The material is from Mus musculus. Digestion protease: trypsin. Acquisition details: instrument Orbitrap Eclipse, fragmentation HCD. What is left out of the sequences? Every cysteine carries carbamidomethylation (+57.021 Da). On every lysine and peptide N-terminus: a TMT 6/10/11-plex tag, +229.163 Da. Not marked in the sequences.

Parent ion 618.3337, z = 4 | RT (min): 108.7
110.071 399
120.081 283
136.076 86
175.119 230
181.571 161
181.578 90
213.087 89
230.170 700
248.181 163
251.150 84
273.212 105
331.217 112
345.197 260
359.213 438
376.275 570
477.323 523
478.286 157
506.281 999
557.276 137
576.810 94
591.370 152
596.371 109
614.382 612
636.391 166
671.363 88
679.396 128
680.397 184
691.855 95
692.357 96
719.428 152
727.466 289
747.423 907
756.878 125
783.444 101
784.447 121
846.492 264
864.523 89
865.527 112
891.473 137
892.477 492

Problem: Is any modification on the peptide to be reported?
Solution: None to report.

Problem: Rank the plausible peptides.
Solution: EFLQVLETECQHLHTK
P(correct): 99%
Alternative assignments: none

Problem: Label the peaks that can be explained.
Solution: 506.28 (b2), 747.42 (b4), 230.17 (cleaved tag), 614.38 (y3), 376.28 (y1), 477.32 (y2), 359.21 (b1), 110.07 (H immonium), 727.47 (y4), 120.08 (F immonium), 846.49 (b5), 478.29 (a2), 719.43 (a4), 591.37 (a3), 331.22 (a1), 596.37 (y3-18), 692.36 (y9^2+ 13C), 691.86 (y9^2+), 576.81 (y7^2+), 864.52 (y5), 251.15 (int HL)

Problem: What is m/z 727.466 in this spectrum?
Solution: m/z 727.466 is due to y4, that is, the last 4 residues (LHTK), charge 1+.

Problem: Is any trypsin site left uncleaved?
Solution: Missed cleavages: none.

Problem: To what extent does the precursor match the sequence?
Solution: The error is -1.4 ppm relative to the theoretical m/z of 618.3346.